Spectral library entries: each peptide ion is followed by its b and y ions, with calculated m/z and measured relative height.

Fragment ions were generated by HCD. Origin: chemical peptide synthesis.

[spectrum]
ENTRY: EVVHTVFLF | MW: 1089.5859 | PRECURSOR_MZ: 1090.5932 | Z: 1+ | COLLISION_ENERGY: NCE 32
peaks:
(229.118, 13) "b(2)"
(465.246, 83) "b(4)"
(566.293, 100) "b(5)"
(665.362, 38) "b(6)"
(763.414, 12) "y(6)"
(812.430, 41) "b(7)"
(925.514, 9) "b(8)"

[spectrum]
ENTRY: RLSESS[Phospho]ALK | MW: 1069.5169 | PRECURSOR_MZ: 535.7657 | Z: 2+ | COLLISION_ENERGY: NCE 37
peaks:
(147.113, 100) "y(1)"
(260.197, 23) "y(2)"
(270.192, 3) "b(2)"
(331.234, 5) "y(3)"
(357.224, 3) "b(3)"
(486.267, 25) "b(4)"
(573.299, 5) "b(5)"
(801.339, 1) "y(7)"

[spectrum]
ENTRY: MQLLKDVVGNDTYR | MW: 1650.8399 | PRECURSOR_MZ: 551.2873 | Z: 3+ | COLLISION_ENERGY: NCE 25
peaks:
(175.119, 4) "y(1)"
(260.106, 46) "b(2)"
(334.654, 3) "y(5)^2+"
(338.182, 6) "y(2)"
(363.164, 3) "y(6)^2+"
(365.202, 3) "b(6)^2+"
(373.190, 13) "b(3)"
(412.698, 8) "y(7)^2+"
(414.736, 11) "b(7)^2+"
(439.230, 14) "y(3)"
(464.270, 3) "b(8)^2+"
(486.274, 4) "b(4)"
(554.257, 16) "y(4)"
(583.794, 19) "y(10)^2+"
(607.316, 1) "b(11)^2+"
(614.369, 1) "b(5)"
(640.336, 28) "y(11)^2+"
(668.300, 18) "y(5)"
(696.878, 100) "y(12)^2+"
(725.321, 95) "y(6)"
(729.396, 9) "b(6)"
(760.907, 27) "y(13)^2+"
(824.390, 22) "y(7)"
(828.465, 31) "b(7)"
(923.458, 4) "y(8)"
(927.533, 6) "b(8)"
(984.555, 2) "b(9)"
(1038.485, 9) "y(9)"
(1166.580, 2) "y(10)"

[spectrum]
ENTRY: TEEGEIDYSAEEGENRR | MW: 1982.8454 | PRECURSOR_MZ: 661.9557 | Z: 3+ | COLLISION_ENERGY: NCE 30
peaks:
(175.119, 3) "y(1)"
(231.098, 38) "b(2)"
(316.167, 3) "y(5)^2+"
(360.140, 4) "b(3)"
(380.688, 2) "y(6)^2+"
(445.263, 2) "y(3)"
(480.728, 3) "y(8)^2+"
(524.244, 6) "y(9)^2+"
(546.204, 1) "b(5)"
(605.776, 40) "y(10)^2+"
(631.327, 4) "y(5)"
(663.289, 33) "y(11)^2+"
(719.831, 30) "y(12)^2+"
(760.370, 2) "y(6)"
(784.353, 11) "y(13)^2+"
(812.864, 67) "y(14)^2+"
(877.385, 100) "y(15)^2+"
(941.906, 9) "y(16)^2+"
(1047.481, 2) "y(9)"

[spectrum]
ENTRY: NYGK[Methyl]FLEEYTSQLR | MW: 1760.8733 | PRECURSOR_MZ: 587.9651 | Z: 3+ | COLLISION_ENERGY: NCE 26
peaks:
(175.119, 6) "y(1)"
(252.150, 1) "y(4)^2+"
(278.114, 13) "b(2)"
(288.203, 8) "y(2)"
(302.674, 11) "y(5)^2+"
(384.206, 10) "y(6)^2+"
(416.262, 10) "y(3)"
(433.724, 5) "b(7)^2+"
(498.245, 11) "b(8)^2+"
(503.294, 53) "y(4)"
(579.777, 3) "b(9)^2+"
(604.341, 81) "y(5)"
(624.314, 6) "b(5)"
(630.301, 5) "b(10)^2+"
(737.398, 11) "b(6)"
(742.891, 100) "y(12)^2+"
(767.405, 40) "y(6)"
(824.422, 15) "y(13)^2+"
(866.441, 17) "b(7)"
(896.447, 19) "y(7)"
(995.483, 38) "b(8)"
(1025.490, 6) "y(8)"
(1158.547, 5) "b(9)"

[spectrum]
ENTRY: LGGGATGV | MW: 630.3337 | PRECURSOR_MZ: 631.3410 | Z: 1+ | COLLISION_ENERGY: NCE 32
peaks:
(118.086, 11) "y(1)"
(171.113, 13) "b(2)"
(175.108, 32) "y(2)"
(228.134, 17) "b(3)"
(276.155, 100) "y(3)"
(285.156, 51) "b(4)"
(347.193, 13) "y(4)"
(356.193, 85) "b(5)"
(404.214, 6) "y(5)"
(457.241, 62) "b(6)"
(461.235, 19) "y(6)"
(514.262, 38) "b(7)"
(518.257, 23) "y(7)"

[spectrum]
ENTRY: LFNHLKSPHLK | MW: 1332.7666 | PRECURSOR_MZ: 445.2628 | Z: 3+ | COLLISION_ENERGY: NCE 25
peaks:
(147.113, 5) "y(1)"
(247.658, 2) "y(4)^2+"
(260.197, 5) "y(2)"
(261.160, 5) "b(2)"
(291.174, 2) "y(5)^2+"
(355.221, 1) "y(6)^2+"
(377.224, 2) "b(6)^2+"
(397.256, 2) "y(3)"
(411.763, 2) "y(7)^2+"
(420.740, 2) "b(7)^2+"
(480.293, 10) "y(8)^2+"
(494.309, 6) "y(4)"
(512.262, 5) "b(4)"
(537.314, 55) "y(9)^2+"
(581.341, 9) "y(5)"
(594.338, 6) "b(10)^2+"
(610.849, 100) "y(10)^2+"
(625.346, 2) "b(5)"
(709.436, 6) "y(6)"
(822.520, 4) "y(7)"

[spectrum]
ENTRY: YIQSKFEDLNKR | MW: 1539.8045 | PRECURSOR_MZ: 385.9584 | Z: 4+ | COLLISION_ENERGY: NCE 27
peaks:
(175.119, 29) "y(1)"
(209.132, 8) "y(3)^2+"
(265.674, 41) "y(4)^2+"
(277.155, 10) "b(2)"
(303.214, 20) "y(2)"
(323.188, 16) "y(5)^2+"
(379.540, 10) "y(9)^3+"
(387.709, 6) "y(6)^2+"
(405.213, 4) "b(3)"
(422.226, 18) "y(10)^3+"
(459.921, 67) "y(11)^3+"
(461.243, 37) "y(7)^2+"
(492.245, 4) "b(4)"
(525.291, 18) "y(8)^2+"
(530.341, 16) "y(4)"
(568.807, 100) "y(9)^2+"
(632.836, 45) "y(10)^2+"
(645.368, 22) "y(5)"
(774.410, 16) "y(6)"
(921.479, 24) "y(7)"

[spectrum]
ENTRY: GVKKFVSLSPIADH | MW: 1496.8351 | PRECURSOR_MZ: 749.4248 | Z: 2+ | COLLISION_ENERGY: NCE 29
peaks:
(156.077, 100) "y(1)"
(157.097, 5) "b(2)"
(271.104, 54) "y(2)"
(285.192, 9) "b(3)"
(342.141, 48) "y(3)"
(413.287, 30) "b(4)"
(455.225, 4) "y(4)"
(522.316, 3) "b(10)^2+"
(552.278, 80) "y(5)"
(560.355, 48) "b(5)"
(578.858, 2) "b(11)^2+"
(607.332, 24) "y(11)^2+"
(639.310, 55) "y(6)"
(659.424, 40) "b(6)"
(671.380, 49) "y(12)^2+"
(671.890, 30) "b(13)^2+"
(720.914, 3) "y(13)^2+"
(746.456, 11) "b(7)"
(752.394, 18) "y(7)"
(839.426, 71) "y(8)"
(859.540, 20) "b(8)"
(938.494, 55) "y(9)"
(946.572, 23) "b(9)"
(1085.563, 85) "y(10)"
(1156.709, 9) "b(11)"
(1213.658, 38) "y(11)"
(1227.746, 11) "b(12)"
(1341.753, 2) "y(12)"
(1342.773, 26) "b(13)"

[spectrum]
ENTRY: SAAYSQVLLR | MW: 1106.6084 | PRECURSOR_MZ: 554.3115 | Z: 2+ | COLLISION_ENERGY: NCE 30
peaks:
(159.076, 51) "b(2)"
(175.119, 10) "y(1)"
(230.114, 40) "b(3)"
(288.203, 9) "y(2)"
(358.227, 2) "y(6)^2+"
(393.177, 3) "b(4)"
(401.287, 14) "y(3)"
(439.758, 4) "y(7)^2+"
(475.277, 1) "y(8)^2+"
(480.209, 1) "b(5)"
(500.355, 19) "y(4)"
(628.414, 23) "y(5)"
(707.336, 1) "b(7)"
(715.446, 100) "y(6)"
(878.509, 58) "y(7)"
(949.547, 48) "y(8)"

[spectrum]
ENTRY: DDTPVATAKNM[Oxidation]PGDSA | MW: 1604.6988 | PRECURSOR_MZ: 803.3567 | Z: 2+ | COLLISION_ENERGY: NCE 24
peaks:
(177.087, 2) "y(2)"
(231.061, 5) "b(2)"
(332.109, 11) "b(3)"
(429.162, 4) "b(4)"
(446.188, 49) "y(5)"
(528.230, 12) "b(5)"
(580.766, 1) "b(11)^2+"
(599.267, 12) "b(6)"
(629.293, 7) "b(12)^2+"
(637.806, 100) "y(13)^2+"
(657.803, 2) "b(13)^2+"
(688.330, 13) "y(14)^2+"
(700.315, 8) "b(7)"
(707.266, 3) "y(7)"
(715.317, 8) "b(14)^2+"
(758.833, 9) "b(15)^2+"
(771.352, 12) "b(8)"
(835.361, 13) "y(8)"
(906.399, 19) "y(9)"
(1007.446, 28) "y(10)"
(1013.490, 3) "b(10)"
(1078.483, 28) "y(11)"
(1160.525, 23) "b(11)"
(1177.552, 4) "y(12)"
(1274.604, 8) "y(13)"